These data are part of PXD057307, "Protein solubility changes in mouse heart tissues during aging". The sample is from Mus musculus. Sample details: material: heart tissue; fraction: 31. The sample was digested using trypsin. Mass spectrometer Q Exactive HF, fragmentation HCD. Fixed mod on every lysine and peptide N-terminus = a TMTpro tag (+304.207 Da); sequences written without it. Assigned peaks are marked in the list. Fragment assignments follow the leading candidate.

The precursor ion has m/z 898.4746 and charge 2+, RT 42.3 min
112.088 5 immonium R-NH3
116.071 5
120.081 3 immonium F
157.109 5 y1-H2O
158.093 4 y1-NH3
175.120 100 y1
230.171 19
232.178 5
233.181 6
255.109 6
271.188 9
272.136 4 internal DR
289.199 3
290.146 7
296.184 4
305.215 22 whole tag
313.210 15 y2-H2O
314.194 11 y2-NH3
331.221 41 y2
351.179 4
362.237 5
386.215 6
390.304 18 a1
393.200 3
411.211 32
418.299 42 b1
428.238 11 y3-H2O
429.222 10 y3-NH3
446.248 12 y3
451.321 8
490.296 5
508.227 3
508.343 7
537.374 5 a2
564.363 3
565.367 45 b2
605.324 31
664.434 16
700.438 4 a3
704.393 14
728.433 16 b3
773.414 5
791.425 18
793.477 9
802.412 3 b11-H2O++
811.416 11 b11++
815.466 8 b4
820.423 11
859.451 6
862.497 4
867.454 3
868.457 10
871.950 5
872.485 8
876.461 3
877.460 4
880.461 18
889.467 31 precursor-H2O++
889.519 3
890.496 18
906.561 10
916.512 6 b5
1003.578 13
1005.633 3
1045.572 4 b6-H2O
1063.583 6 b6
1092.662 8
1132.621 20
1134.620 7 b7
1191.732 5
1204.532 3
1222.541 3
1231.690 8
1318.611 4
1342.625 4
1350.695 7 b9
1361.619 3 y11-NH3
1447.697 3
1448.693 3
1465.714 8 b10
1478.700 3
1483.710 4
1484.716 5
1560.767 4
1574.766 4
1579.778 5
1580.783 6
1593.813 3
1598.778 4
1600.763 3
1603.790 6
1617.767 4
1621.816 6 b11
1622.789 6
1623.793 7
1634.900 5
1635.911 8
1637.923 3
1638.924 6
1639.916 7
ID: LFYSTFATDDRR (99%)
PTMs: only the fixed ones
Theoretical neutral mass: 1794.9225 Da
Precursor mass error: +6.7 ppm
Backbone bonds with an ion: 10 of 11
Protein match: Enoyl-CoA hydratase, mitochondrial (Echs1, Q8BH95)
Species: Mus musculus
Measured neutral mass: 1794.935 Da